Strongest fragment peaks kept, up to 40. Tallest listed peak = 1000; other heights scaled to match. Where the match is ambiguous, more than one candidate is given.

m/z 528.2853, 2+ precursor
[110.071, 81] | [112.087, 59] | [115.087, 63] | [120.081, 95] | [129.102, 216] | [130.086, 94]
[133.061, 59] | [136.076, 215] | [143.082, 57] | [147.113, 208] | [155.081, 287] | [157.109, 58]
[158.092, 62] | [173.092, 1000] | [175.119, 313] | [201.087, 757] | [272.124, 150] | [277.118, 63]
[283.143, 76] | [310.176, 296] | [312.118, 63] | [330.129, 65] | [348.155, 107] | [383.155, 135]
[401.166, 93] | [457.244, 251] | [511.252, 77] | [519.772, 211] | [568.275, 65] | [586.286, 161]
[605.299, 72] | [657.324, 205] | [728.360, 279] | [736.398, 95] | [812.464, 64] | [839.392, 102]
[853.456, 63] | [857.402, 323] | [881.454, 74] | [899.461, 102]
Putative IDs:
#1 RYFITAER [0.90]
PTMs: none; Molecular formula: C48H74N14O13; Calculated monoisotopic mass: 1054.5560 Da; Matched intensity: 20%; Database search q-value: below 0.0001; Source protein: Enoyl-CoA hydratase/carnithine racemase (Rmet_0113, Q1LS77); Organism: Cupriavidus metallidurans; Neutral mass: 1054.556 Da; Order not fixed by the main ion series: F3-E7
Fragment ions:
112.09,Imm-R-NH3
120.08,Imm-F
136.08,Imm-Y
157.11,y1-H2O
158.09,y1-NH3
175.12,y1
519.77,p-NH3^2
736.40,y6
853.46,a7
881.45,b7
899.46,y7
Probable co-eluting peptide: AEEAAEFYK (2+), giving y1 147.11, b2 201.09, y2 310.18, b3 330.13, b4 401.17, y3 457.24, y4 586.29, y5 657.32, y6 728.36, y7 857.40

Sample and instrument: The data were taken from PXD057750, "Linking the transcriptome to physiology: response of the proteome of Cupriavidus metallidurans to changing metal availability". In terms of species, the sample is from Cupriavidus metallidurans CH34. Conditions of this sample: medium: Tris-buffered mineral salt medium with sodium gluconate. Peptides were generated by digestion with trypsin. Acquisition: HCD on Orbitrap Exploris 480.